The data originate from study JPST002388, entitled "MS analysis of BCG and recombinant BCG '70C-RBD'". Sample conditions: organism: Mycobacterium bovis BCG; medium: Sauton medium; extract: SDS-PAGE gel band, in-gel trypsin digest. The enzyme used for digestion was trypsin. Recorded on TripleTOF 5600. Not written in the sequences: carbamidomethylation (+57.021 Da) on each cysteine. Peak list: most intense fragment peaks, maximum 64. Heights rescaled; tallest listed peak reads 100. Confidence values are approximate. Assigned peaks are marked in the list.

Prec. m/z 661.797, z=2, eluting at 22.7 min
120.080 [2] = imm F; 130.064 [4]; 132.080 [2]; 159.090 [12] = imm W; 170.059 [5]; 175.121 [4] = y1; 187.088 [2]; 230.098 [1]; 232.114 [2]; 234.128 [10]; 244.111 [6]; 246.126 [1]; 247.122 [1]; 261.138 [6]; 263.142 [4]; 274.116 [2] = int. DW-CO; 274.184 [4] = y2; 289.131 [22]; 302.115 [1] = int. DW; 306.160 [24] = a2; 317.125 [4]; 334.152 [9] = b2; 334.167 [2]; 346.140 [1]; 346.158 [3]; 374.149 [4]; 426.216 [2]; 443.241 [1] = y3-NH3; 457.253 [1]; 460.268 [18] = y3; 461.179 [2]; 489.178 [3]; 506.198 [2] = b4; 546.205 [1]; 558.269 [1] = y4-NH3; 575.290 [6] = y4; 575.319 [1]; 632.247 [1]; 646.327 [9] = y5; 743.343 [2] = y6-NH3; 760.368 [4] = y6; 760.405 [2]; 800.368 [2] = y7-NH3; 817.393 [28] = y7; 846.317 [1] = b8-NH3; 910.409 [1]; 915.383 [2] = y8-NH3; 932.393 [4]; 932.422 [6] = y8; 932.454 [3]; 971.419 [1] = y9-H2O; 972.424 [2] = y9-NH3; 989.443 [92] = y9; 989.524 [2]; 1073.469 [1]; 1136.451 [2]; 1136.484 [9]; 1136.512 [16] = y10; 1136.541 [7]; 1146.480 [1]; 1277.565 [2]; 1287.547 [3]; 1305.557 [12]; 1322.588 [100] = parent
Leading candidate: WFGDGNADWVR 0.99
Theoretical neutral mass: 1321.5840 Da; Explained intensity: 71%; Order not fixed by the main ion series: none